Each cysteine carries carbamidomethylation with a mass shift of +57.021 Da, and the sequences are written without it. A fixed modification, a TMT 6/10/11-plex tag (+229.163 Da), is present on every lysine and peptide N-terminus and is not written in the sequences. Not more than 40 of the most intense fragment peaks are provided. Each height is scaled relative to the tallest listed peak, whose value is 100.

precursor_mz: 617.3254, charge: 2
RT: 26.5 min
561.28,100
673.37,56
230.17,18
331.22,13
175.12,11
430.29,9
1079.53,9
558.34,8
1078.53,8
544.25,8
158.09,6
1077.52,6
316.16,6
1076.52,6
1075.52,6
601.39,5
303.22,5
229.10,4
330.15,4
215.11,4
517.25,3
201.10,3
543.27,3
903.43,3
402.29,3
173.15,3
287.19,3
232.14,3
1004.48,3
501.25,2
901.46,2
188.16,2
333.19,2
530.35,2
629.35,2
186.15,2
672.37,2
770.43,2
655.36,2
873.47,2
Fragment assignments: y1+ (175.12), y2+ (232.14), y3+ (333.19), y5+ (561.28), y8+ (903.43), b1+ (331.22), b2+ (430.29), b3+ (558.34), b4+ (673.37), b5+ (770.43), b6+ (901.46), y1-NH3+ (158.09), y2-NH3+ (215.11), y3-NH3+ (316.16), y5-H2O+ (543.27), y5-NH3+ (544.25), y6-NH3++ (330.15), b4-H2O+ (655.36), a1+ (303.22), a2+ (402.29), a3+ (530.35), a6+ (873.47), internal PM-CO (201.10), internal PM (229.10), tag ion (230.17)
Putative peptide: TVQDPMTGR
Estimated probability: 0.99
Modifications: only the fixed ones; Chemical formula: C48[13C]4H89N14[15N]O17S; Calculated mass: 1232.6386 Da; Error: -1.9 ppm; Intensity explained: 82%; Bonds covered: 8 of 8; Protein match: Ribosome biogenesis protein BOP1 (BOP1, Q14137); Protein positions: 184-192; Organism: Homo sapiens; Precursor neutral mass: 1232.636 Da

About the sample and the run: The material is from Homo sapiens. The protease here was trypsin. Which instrument and fragmentation? Orbitrap Fusion and HCD.